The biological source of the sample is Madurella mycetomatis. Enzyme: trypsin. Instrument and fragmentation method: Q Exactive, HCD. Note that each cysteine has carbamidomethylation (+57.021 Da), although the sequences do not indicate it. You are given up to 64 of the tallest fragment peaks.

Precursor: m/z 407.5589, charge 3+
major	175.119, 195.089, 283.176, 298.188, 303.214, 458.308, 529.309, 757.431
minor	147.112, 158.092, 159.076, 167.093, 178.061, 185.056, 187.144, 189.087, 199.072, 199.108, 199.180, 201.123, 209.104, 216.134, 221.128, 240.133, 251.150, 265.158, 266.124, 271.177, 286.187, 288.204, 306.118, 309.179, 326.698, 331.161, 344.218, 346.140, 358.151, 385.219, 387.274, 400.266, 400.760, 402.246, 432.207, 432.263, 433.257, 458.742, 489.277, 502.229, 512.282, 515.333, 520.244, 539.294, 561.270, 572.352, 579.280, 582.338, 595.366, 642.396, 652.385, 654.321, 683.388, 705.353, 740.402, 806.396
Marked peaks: 175.119 = y1 +R; 303.214 = y2 +K; 529.309 = y4 +PE; 265.158 = y4++; 642.396 = y5 +I; 216.134 = b2 +SK; 331.161 = b3 +D; 432.207 = b4 +T; 579.280 = b5 +F; 158.092 = y1-NH3; 286.187 = y2-NH3; 512.282 = y4-NH3; 199.108 = b2-NH3; 561.270 = b5-H2O
Plausible peptides:
  SKDTFIPEKR: 99%
PTMs: none
Precursor error: -1.0 ppm
Bonds covered: 7 of 9
Protein's organism: Madurella mycetomatis